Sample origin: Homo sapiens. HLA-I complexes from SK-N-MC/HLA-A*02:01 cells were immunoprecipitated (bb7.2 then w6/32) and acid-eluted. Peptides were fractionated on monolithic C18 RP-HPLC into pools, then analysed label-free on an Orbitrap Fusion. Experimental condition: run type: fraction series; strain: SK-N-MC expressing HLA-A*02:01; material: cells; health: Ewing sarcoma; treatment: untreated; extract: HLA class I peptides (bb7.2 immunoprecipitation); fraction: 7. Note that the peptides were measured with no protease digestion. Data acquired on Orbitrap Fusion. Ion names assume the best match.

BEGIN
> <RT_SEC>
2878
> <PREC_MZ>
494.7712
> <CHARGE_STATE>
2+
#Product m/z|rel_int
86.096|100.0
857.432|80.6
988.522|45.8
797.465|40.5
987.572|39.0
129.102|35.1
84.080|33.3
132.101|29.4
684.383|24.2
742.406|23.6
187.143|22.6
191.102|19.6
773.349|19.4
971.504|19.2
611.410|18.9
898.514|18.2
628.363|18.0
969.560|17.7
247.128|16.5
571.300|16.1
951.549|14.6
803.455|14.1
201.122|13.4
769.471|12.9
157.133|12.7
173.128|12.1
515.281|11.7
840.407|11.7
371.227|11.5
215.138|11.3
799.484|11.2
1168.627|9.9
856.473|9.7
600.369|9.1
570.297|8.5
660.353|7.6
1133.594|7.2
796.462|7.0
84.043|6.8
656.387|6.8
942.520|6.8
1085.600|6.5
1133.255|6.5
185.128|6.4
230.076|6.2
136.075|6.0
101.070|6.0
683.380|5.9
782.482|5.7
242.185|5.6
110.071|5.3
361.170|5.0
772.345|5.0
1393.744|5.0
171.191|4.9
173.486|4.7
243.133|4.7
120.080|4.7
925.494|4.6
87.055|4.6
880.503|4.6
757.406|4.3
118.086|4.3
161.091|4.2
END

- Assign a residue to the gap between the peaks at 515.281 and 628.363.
  The observed gap, 113.082, agrees with the residue mass of leucine or isoleucine (L/I), 113.084.

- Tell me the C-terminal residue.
  Leucine or isoleucine, symbol L/I.

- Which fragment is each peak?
  132.101 [y1 +I], 247.128 [y2 +D], 361.170 [y3 +N], 242.185 [b2 +KL], 371.227 [b3 +E], 515.281 [b5 +GS], 628.363 [b6 +I], 742.406 [b7 +N], 857.432 [b8 +D], 840.407 [b8-NH3], 600.369 [a6], 988.522 [precursor], 84.043 [Imm-E-H2O], 84.080 [Imm-K-NH3], 86.096 [Imm-L/I], 87.055 [Imm-N]

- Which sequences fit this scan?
  KLEGSINDI
Conf.: 0.99

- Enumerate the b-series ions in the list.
  b2, b3, b5, b6, b7 and b8.

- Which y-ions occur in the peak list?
  y1, y2 and y3.

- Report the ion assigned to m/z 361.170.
  That's y3 at m/z 361.170, in other words the last 3 residues (NDI), charge 1+.

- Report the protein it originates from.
  Microcephalin (MCPH1, Q8NEM0), residues 250 to 258.